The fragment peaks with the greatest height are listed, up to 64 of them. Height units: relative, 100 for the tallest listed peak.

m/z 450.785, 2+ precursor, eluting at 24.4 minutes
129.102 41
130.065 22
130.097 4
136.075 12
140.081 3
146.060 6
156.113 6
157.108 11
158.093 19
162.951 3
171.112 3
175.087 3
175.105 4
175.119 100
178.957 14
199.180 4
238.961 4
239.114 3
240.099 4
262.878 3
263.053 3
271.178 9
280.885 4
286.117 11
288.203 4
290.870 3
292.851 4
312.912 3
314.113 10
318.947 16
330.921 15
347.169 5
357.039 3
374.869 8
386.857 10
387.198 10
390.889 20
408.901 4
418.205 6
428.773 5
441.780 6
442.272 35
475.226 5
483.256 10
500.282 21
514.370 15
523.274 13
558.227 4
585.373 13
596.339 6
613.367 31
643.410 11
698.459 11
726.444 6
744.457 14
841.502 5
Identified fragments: 175.119 is y1, 288.203 is y2, 514.370 is y4, 643.410 is y5, 744.457 is y6, 387.198 is b3, 500.282 is b4, 613.367 is b5, 726.444 is b6, 157.108 is y1-18, 158.093 is y1-17, 271.178 is y2-17, 483.256 is b4-17, 596.339 is b5-17, 585.373 is a5, 698.459 is a6, 441.780 is parent-18^2, 442.272 is parent-17^2
Suggested sequence: RTEIIIR
Reliability: 99%
Modified residues: none | Formula: C39H73N13O11 | Matched intensity: 53% | Bonds covered: 6 of 6 | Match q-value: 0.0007 | Observed mass: 899.555 Da | Specificity: one end was not made by the enzyme | Order not shown by the fragments: none

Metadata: Source species: Arabidopsis thaliana. Conditions of this sample: material: seedlings; time: 10 days growth; medium: liquid half-strength Murashige and Skoog with 1% sucrose; extract: microsomal fraction, anti-GFP immunoprecipitation. The protein sample was treated with trypsin for digestion. The spectra come from Q Exactive HF, and fragmentation was by HCD.